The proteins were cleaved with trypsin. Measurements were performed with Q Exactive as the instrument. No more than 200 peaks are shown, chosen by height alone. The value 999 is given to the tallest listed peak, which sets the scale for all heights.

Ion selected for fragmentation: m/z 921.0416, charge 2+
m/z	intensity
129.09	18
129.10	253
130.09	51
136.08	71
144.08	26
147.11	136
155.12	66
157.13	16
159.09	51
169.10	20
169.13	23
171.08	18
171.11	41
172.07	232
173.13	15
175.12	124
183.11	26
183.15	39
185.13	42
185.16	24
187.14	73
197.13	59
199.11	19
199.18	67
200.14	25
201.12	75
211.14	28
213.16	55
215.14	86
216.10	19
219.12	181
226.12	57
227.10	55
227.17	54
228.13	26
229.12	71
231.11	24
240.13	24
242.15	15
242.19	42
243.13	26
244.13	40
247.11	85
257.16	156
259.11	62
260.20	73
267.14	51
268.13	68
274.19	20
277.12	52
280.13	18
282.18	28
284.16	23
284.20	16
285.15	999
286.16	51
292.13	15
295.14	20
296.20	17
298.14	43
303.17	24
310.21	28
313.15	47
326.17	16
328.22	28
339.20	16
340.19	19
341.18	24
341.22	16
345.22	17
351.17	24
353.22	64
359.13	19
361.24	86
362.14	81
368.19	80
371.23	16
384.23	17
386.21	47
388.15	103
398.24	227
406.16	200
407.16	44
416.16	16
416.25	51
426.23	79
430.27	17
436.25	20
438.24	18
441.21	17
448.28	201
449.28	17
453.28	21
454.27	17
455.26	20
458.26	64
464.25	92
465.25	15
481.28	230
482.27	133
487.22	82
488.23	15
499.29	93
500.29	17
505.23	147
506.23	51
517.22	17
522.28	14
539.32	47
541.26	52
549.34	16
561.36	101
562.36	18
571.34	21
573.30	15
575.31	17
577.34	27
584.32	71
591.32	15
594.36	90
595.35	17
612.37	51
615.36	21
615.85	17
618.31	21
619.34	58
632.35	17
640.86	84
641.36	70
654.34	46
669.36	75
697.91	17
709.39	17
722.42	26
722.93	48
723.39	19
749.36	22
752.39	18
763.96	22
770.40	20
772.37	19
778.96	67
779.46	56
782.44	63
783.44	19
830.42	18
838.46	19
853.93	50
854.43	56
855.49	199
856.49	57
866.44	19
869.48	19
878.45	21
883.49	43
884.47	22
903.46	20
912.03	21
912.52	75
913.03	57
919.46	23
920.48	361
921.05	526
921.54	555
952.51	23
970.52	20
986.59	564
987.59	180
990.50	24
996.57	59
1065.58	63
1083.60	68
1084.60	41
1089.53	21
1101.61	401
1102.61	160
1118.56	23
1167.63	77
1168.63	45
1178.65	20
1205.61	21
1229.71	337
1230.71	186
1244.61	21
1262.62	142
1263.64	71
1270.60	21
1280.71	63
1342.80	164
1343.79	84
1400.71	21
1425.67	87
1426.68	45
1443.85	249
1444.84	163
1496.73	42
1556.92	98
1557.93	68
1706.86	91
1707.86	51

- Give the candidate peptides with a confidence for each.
  NGLITLKDPTNILSTIK (confidence 99%)

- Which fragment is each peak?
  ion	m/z
y1	147.11
y2	260.20
y3	361.24
y4	448.28
y5	561.36
y9	986.59
y10	1101.61
y11	1229.71
y11++	615.36
y12	1342.80
y13	1443.85
y13++	722.42
y14	1556.92
y14++	778.96
b2	172.07
b3	285.15
b4	398.24
b5	499.29
b6	612.37
b8	855.49
b11	1167.63
b11++	584.32
b12	1280.71
b12++	640.86
y1-H2O	129.10
y1-NH3	130.09
y2-H2O	242.19
y4-H2O	430.27
y10-H2O	1083.60
b3-H2O	267.14
b3-NH3	268.13
b5-H2O	481.28
b6-H2O	594.36
b6-NH3	595.35
b8-NH3	838.46
b12-NH3++	632.35
b15-H2O++	782.44
a2	144.08
a3	257.16
precursor-H2O++	912.03
precursor-NH3++	912.52
int. GL	171.11
int. LS-CO	173.13
int. LS-H2O	183.11
int. IT-CO	187.14
int. IT-H2O	197.13
int. PT	199.11
int. LI-CO	199.18
int. NI-CO	200.14
int. LS	201.12
int. IT	215.14
int. TN	216.10
int. LI	227.17
int. NI	228.13
int. KD	244.13
int. GLI	284.20
int. LIT-H2O	310.21
int. PTN	313.15
int. LIT	328.22
int. KDP	341.18
int. NIL	341.22
int. PTNI	426.23
int. TLKD	458.26
int. PTNIL	539.32
b3 isotope	286.16
y4 isotope	449.28
b5-H2O isotope	482.27
b5 isotope	500.29
y5 isotope	562.36
y11++ isotope	615.85
b12++ isotope	641.36
y14++ isotope	779.46
b8 isotope	856.49
precursor-NH3++ isotope	913.03
y9 isotope	987.59
y10-H2O isotope	1084.60
y10 isotope	1102.61
b11 isotope	1168.63
y11 isotope	1230.71
y12 isotope	1343.79
y13 isotope	1444.84
y14 isotope	1557.93